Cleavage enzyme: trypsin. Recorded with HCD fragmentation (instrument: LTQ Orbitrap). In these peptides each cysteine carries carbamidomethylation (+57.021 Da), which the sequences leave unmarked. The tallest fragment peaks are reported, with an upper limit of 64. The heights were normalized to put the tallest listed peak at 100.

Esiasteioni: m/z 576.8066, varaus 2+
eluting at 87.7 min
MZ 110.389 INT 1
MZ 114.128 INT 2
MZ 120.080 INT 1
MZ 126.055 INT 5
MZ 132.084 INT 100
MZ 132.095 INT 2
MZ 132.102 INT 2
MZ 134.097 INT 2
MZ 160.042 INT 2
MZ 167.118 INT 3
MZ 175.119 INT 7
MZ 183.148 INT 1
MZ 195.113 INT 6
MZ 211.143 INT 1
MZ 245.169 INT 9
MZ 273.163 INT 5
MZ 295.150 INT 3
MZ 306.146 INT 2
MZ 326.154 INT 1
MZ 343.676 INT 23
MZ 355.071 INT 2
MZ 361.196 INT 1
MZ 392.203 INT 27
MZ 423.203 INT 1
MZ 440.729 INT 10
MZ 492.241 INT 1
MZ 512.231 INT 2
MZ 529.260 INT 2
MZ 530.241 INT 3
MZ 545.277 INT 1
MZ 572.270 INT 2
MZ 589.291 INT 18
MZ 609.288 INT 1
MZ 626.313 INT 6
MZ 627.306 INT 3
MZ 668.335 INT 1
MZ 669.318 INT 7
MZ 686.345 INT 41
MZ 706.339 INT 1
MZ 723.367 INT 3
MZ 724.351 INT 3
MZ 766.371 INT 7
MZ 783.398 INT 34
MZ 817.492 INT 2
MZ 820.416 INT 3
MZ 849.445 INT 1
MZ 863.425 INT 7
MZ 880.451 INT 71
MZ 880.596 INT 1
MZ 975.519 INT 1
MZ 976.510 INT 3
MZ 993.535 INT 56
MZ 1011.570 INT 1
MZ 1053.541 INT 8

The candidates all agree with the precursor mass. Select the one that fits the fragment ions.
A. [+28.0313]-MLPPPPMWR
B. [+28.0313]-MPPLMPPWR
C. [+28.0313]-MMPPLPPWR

Select A ([+28.0313]-MLPPPPMWR).

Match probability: 0.90
Explained peaks: 175.119: y1 +R, 361.196: y2 +W, 492.241: y3 +M, 589.291: y4 +P, 295.150: y4(2+), 686.345: y5 +P, 343.676: y5(2+), 783.398: y6 +P, 392.203: y6(2+), 880.451: y7 +P, 440.729: y7(2+), 993.535: y8 +L, 273.163: b2 +[+28.0313]-ML, 572.270: y4-NH3, 669.318: y5-NH3, 766.371: y6-NH3, 863.425: y7-NH3, 976.510: y8-NH3, 132.084: a1, 245.169: a2, 167.118: internal-PP-CO, 183.148: internal-LP-CO, 195.113: internal-PP, 211.143: internal-LP, 326.154: internal-PPM, 423.203: internal-PPPM, 512.231: internal-PPMW, 609.288: internal-PPPMW, 706.339: internal-PPPPMW